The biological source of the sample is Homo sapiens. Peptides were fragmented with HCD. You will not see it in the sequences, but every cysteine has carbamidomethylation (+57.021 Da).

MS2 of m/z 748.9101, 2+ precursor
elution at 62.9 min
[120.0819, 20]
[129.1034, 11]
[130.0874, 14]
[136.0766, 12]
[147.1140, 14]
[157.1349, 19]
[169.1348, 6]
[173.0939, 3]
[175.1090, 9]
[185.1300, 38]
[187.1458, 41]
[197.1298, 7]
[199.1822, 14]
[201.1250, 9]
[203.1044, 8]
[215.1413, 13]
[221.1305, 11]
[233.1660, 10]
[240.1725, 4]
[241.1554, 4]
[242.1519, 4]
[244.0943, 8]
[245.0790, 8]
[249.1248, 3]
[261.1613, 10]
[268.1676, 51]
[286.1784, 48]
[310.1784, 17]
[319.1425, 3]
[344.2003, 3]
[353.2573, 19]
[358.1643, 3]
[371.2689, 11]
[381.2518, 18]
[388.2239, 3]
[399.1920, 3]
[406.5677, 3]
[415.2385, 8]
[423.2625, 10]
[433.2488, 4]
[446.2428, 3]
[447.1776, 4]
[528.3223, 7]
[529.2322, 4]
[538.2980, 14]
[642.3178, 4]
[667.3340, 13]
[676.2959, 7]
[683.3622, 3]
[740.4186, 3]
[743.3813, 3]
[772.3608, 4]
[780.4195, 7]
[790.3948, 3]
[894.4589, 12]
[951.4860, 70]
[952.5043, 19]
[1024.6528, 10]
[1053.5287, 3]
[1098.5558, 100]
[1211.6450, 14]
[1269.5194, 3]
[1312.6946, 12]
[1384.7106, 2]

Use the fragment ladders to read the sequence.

The neutral mass of the precursor (m/z 748.9101, 2+) is 1495.806 Da.

The y ions, taken from the C-terminus, build up from water plus a proton (19.018):
y1 147.1140: +128.0962 = K
y2 310.1784: +163.0644 = Y
y3 423.2625: +113.0841 = L/I
y5 667.3340: +244.0715 = a gap that could be D + E, or M(+15.99) + P
y6 780.4195: +113.0855 = L/I
y7 894.4589: +114.0394 = N
y8 951.4860: +57.0271 = G
y9 1098.5558: +147.0698 = F
y10 1211.6450: +113.0892 = L/I
y11 1312.6946: +101.0496 = T
The last y ion falls 184.12 short of MH+, which corresponds to a gap that could be A + L/I

Beginning at a proton (1.007), read the b ions from the N-terminus:
b2 185.1300: +184.1227 = a gap that could be A + L/I
b3 286.1784: +101.0484 = T

Putting the steps together: [gap 184.1227]TLFGNL[gap 244.0715]LYK. This is not a full sequence. Any L could be I.

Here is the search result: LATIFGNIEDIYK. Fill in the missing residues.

184.1227 Da is LA, whose residues add up to 184.121.
244.0715 Da is ED, whose residues add up to 244.070.
Its calculated mass is 1495.792 Da, and the precursor gives 1495.806.

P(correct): 99%
Annotated peaks: 147.1140 [y1], 310.1784 [y2], 423.2625 [y3], 667.3340 [y5], 780.4195 [y6], 894.4589 [y7], 951.4860 [y8], 1098.5558 [y9], 1211.6450 [y10], 1312.6946 [y11], 185.1300 [b2], 286.1784 [b3], 129.1034 [y1-H2O], 130.0874 [y1-NH3], 683.3622 [y12-H2O 2+], 268.1676 [b3-H2O], 381.2518 [b4-H2O], 528.3223 [b5-H2O], 157.1349 [a2], 173.0939 [internal-AT], 187.1458 [internal-TI-CO], 197.1298 [internal-TI-H2O], 215.1413 [internal-TI], 233.1660 [internal-IF-CO], 245.0790 [internal-ED], 261.1613 [internal-IF], 319.1425 [internal-FGN], 358.1643 [internal-IED], 433.2488 [internal-ATIF], 120.0819 [imm. F], 136.0766 [imm. Y]